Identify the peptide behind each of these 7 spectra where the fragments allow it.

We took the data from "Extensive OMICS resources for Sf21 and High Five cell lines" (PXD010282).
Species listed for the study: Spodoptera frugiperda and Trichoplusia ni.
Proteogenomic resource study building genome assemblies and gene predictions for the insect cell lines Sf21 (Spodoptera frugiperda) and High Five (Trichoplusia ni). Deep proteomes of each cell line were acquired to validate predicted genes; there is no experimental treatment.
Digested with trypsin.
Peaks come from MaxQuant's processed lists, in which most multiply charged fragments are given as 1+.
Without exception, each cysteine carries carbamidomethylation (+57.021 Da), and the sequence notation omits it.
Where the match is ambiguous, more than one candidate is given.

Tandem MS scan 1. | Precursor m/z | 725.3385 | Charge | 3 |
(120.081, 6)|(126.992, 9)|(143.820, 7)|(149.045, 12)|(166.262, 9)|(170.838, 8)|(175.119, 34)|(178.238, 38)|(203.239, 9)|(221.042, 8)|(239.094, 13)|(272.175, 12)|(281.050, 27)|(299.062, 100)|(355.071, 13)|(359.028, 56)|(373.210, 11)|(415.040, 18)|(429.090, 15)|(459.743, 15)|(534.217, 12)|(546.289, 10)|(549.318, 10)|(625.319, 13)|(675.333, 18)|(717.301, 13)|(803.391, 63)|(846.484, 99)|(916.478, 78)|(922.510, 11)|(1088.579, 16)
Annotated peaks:
mz,ion
175.12,y1
546.29,y4
675.33,y5
803.39,y6
916.48,y7
Peptide matches:
1) MPTVSEQNNEQLQEELER	high
Modifications: none
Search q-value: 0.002
Protein: Chromosome-associated kinesin KIF4 isoform X1 (LOC113498753, A0A7E5W251)
Observed mass: 2172.994 Da

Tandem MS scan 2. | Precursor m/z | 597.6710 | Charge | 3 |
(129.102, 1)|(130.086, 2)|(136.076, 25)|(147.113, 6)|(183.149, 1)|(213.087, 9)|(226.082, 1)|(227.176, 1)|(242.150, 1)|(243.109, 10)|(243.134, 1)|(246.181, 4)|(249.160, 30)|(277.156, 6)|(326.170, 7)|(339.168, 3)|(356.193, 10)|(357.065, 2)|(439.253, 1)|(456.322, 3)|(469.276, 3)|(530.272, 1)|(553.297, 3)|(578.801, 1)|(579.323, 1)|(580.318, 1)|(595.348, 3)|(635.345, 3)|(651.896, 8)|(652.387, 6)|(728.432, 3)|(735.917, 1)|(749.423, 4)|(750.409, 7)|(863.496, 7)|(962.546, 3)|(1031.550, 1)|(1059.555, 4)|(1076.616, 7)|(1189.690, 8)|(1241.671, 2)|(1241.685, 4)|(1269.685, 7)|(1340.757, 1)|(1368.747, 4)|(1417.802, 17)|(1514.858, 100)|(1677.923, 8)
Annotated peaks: nothing assigned
Peptide matches: none found
Observed mass: 1789.991 Da

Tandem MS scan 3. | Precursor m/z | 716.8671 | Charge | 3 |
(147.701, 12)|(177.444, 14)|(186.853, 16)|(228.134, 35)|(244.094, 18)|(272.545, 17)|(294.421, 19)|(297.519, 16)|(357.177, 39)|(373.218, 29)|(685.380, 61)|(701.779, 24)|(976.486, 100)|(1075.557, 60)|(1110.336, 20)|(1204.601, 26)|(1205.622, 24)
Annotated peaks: nothing assigned
Peptide matches: unknown
Observed mass: 2147.579 Da

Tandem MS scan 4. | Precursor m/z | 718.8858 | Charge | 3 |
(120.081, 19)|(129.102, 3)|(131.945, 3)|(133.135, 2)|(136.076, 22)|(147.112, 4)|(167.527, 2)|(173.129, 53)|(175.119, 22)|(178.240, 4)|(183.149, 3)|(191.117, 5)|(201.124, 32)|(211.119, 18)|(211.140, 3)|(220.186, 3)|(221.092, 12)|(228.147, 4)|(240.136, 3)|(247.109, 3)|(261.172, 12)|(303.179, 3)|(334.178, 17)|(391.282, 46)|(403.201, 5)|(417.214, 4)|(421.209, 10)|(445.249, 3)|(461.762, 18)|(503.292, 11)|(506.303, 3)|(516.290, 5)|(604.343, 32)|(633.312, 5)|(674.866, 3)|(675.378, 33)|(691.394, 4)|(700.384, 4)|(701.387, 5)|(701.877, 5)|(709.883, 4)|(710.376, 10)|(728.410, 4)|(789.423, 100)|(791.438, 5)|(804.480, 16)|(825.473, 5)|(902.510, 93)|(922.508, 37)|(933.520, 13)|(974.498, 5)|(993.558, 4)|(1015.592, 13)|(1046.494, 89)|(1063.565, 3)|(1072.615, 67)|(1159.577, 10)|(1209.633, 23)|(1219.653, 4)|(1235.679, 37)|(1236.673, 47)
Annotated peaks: nothing assigned
Peptide matches: none found
Observed mass: 2153.636 Da

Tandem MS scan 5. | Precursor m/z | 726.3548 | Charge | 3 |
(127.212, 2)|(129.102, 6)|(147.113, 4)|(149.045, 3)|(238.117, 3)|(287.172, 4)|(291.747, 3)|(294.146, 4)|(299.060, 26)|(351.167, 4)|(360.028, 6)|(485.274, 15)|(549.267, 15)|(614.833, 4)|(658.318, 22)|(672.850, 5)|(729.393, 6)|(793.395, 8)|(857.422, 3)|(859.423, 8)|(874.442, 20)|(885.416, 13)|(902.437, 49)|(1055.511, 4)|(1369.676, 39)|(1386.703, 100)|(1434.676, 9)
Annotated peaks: nothing assigned
Peptide matches: not identified
Observed mass: 2176.043 Da

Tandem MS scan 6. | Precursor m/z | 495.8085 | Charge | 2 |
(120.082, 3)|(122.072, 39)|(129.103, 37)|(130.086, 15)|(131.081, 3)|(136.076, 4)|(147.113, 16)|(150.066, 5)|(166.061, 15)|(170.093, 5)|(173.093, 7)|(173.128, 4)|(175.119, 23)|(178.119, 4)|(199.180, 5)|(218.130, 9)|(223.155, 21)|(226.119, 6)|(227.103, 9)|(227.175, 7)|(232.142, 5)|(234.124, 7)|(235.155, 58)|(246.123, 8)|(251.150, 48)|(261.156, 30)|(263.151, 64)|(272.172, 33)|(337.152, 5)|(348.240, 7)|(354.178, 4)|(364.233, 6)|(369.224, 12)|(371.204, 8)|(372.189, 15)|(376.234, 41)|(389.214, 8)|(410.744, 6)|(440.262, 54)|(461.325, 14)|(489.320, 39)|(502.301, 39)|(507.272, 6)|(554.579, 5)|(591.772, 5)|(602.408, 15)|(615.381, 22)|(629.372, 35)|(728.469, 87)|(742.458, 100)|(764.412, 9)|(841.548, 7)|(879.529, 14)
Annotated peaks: nothing assigned
Peptide matches: no peptide assigned
Observed mass: 989.602 Da

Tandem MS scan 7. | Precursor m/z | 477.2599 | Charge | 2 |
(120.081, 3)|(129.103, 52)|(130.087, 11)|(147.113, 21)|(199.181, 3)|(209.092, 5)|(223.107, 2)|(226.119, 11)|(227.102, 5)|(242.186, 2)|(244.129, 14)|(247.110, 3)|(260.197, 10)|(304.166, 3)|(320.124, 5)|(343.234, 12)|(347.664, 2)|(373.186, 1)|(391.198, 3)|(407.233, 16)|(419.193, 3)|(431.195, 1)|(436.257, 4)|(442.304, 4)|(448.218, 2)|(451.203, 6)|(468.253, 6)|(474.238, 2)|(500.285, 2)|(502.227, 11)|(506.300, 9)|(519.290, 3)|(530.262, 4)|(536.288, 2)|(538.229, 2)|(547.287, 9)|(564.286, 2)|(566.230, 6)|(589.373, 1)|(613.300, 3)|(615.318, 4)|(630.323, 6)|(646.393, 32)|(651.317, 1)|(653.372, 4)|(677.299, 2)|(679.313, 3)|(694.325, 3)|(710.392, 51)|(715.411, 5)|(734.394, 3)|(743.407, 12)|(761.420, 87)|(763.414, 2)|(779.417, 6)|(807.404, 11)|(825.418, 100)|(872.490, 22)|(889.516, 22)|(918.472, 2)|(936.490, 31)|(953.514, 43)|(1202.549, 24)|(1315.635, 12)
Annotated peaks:
mz,ion
129.10,y1-H2O
130.09,y1-NH3
147.11,y1
242.19,b2
260.20,y2
343.23,y3-CH4SO
347.66,b6++
407.23,y3
419.19,internal LGM(ox)T
468.25,prec-H2O++
530.26,b5-NH3
547.29,b5
630.32,b6-CH4SO
677.30,b6-NH3
694.33,b6
743.41,b7-CH4SO
761.42,y7-CH4SO
779.42,a7
807.40,b7
825.42,y7
953.51,prec
Peptide matches:
1) KLGM(ox)TM(ox)LK	low
Observed mass: 952.505 Da